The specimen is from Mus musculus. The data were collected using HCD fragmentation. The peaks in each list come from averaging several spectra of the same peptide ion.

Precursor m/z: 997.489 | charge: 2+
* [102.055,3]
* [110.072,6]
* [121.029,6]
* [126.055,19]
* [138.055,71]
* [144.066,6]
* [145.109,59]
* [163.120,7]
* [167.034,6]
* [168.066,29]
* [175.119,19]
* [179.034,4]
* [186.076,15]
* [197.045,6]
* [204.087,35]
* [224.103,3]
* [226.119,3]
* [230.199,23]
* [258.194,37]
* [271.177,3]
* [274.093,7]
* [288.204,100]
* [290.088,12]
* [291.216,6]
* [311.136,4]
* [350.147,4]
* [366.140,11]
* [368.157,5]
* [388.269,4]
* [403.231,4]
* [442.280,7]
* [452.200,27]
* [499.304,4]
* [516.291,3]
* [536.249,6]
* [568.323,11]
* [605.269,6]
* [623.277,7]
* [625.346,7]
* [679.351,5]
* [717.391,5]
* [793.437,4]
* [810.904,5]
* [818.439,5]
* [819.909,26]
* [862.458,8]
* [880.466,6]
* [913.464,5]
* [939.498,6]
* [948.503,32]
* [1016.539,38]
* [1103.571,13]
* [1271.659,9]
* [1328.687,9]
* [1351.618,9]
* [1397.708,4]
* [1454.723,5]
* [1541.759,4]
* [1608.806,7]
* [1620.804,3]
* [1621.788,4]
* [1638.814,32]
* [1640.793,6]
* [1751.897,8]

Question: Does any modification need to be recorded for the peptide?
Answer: Yes. To report: an iTRAQ 4-plex tag on the N-terminus and phosphorylation on S5.

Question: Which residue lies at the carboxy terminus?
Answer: R, arginine.

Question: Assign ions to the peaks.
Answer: 175.119 (y1), 288.204 (y2), 403.231 (y3), 717.391 (y7), 818.439 (y8), 1016.539 (y10), 1103.571 (y11), 1271.659 (y13), 1328.687 (y14), 258.194 (b1), 442.280 (b3), 499.304 (b4), 271.177 (y2-NH3), 1397.708 (y15-H3PO4), 1454.723 (y16-H3PO4), 1541.759 (y17-H3PO4), 1638.814 (y18-H3PO4), 819.909 (y18-H3PO4(2+)), 568.323 (b5-H3PO4), 625.346 (b6-H3PO4), 793.437 (b8-H3PO4), 880.466 (b9-H3PO4), 1608.806 (b17-H3PO4), 230.199 (a1), 948.503 (p-H3PO4(2+)), 226.119 (internal GPA), 145.109 (tag ion)

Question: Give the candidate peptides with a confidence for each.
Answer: (+144.10)-LPSGS(+79.97)GPASPTTGSAVDIR
Certainty: 99%

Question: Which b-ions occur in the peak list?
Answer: b1, b3 and b4.

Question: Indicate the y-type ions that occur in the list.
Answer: y1, y2, y3, y7, y8, y10, y11, y13 and y14.

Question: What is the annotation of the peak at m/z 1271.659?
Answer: At m/z 1271.659 the ion is y13, which denotes the last 13 residues (PASPTTGSAVDIR), charge 1+.